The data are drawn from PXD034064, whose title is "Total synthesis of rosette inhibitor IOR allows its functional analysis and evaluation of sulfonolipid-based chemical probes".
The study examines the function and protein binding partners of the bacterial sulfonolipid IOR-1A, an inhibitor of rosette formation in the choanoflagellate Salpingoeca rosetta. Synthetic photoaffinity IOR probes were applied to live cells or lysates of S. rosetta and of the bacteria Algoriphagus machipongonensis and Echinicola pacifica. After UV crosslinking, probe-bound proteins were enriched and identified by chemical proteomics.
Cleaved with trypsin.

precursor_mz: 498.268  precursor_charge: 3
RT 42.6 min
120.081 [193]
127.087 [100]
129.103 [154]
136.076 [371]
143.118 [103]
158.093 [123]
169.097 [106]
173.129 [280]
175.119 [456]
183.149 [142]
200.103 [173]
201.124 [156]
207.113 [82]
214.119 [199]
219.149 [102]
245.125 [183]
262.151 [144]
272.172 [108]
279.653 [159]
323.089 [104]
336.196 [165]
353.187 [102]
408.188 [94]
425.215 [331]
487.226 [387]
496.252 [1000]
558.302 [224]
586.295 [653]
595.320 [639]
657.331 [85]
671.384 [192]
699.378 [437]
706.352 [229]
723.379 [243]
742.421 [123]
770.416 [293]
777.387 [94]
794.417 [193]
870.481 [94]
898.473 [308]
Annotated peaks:
175.119 y1 +R
262.151 y2 +S
425.215 y3 +Y
496.252 y4 +A
595.320 y5 +V
723.379 y6 +Q
794.417 y7 +A
487.226 b4
586.295 b5 +V
699.378 b6 +I
770.416 b7 +A
898.473 b8 +Q
158.093 y1-NH3
245.125 y2-NH3
408.188 y3-NH3
706.352 y6-NH3
353.187 y6-H2O²⁺
777.387 y7-NH3
558.302 a5
671.384 a6
742.421 a7
870.481 a8
200.103 int. AQ
136.076 imm Y
Rank 1: TNRDVIAQVAYSR
Chance of being right: 0.99
Also possible: none found
PTMs: none | Monoisotopic mass: 1491.7794 Da | Precursor neutral mass: 1491.782 Da | Order not fixed by the main ion series: T1-D4